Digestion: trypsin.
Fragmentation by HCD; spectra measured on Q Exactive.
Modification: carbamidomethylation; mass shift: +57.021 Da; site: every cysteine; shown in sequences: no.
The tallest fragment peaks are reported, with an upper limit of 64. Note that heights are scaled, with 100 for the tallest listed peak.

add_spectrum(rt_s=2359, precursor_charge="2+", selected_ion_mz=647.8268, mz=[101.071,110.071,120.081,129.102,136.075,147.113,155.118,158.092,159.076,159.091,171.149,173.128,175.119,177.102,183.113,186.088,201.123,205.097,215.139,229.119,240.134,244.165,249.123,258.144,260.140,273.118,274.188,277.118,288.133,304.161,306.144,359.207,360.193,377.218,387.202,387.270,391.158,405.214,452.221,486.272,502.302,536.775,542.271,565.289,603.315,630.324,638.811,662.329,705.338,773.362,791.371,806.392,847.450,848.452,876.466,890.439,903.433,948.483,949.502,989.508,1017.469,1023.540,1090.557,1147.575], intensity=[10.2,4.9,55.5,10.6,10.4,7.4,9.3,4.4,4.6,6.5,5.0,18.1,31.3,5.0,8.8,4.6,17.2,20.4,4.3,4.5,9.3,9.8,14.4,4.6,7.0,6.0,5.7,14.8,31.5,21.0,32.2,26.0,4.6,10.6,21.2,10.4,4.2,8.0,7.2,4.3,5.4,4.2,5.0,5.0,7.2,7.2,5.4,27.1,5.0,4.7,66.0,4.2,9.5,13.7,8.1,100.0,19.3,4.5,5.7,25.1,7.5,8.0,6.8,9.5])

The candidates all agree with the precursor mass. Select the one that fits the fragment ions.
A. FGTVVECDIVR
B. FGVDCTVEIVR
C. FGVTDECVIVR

A. b and y ions with a match: 13 for A, 8 for B and 9 for C.

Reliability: confident, 99%
Peaks accounted for: 120.081 (immonium F), 158.092 (y1-NH3), 159.076 (internal GT), 173.128 (internal TV-CO), 175.119 (y1), 177.102 (a2), 183.113 (internal TV-H2O), 201.123 (internal TV), 205.097 (b2), 229.119 (internal VE), 240.134 (internal GTV-H2O), 258.144 (internal GTV), 274.188 (y2), 288.133 (b3-H2O), 306.144 (b3), 377.218 (a4), 387.202 (b4-H2O), 387.270 (y3), 405.214 (b4), 486.272 (b5-H2O), 502.302 (y4), 536.775 (y9-H2O²⁺), 565.289 (y10-H2O²⁺), 662.329 (y5), 773.362 (y6-H2O), 791.371 (y6), 890.439 (y7), 989.508 (y8), 1090.557 (y9), 1147.575 (y10)